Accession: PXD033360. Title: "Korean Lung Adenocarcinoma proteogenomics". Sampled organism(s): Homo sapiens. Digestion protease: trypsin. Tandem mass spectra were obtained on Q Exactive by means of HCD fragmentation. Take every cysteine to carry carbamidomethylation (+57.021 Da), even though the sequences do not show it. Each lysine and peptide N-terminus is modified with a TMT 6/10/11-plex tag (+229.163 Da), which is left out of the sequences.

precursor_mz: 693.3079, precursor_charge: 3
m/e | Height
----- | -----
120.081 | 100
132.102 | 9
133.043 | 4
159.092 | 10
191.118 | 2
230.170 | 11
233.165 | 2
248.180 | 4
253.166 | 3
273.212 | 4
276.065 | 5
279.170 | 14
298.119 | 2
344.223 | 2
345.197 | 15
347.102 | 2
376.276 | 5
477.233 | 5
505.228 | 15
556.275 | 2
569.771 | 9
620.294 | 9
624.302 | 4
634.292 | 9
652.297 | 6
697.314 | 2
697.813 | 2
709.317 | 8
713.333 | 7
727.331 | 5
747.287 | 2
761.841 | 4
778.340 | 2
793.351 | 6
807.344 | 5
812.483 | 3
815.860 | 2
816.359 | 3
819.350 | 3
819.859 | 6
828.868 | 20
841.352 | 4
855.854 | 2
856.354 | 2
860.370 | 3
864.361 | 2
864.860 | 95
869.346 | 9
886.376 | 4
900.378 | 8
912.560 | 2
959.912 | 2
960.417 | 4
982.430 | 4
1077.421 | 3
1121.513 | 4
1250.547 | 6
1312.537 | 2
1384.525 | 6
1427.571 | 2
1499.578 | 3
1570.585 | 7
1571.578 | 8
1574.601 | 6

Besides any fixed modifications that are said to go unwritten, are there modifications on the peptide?
No modification to report.

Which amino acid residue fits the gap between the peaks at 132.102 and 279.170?
Observed difference: 147.068. Matching residue: phenylalanine (F). Residue mass: 147.068.

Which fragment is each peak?
120.081: imm F, 864.860: b11++, 505.228: b2, 345.197: b1, 279.170: y2, 230.170: whole tag, 159.092: imm W, 132.102: y1, 569.771: b7++, 634.292: b8++, 869.346: b5, 709.317: b4, 900.378: b12++, 652.297: b3, 1250.547: b8-NH3, 276.065: internal-CD, 727.331: b9++, 477.233: a2, 807.344: b10++, 133.043: imm C(cam), 982.430: b6, 1121.513: b7-NH3, 624.302: a3, 841.352: a5, 778.340: y12-H2O++, 347.102: internal-CDA, 856.354: b11-NH3++, 855.854: b11-H2O++

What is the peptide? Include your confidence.
DCFGCLREWCDAFL
Probability: 99%

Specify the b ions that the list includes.
b1, b2, b3, b4, b5, b6, b7, b8, b9, b10, b11 and b12.

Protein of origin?
Barrier-to-autointegration factor (BANF1, O75531), residues 76 to 89.

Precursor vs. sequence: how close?
The theoretical m/z is 693.3092, which gives an error of -1.9 ppm.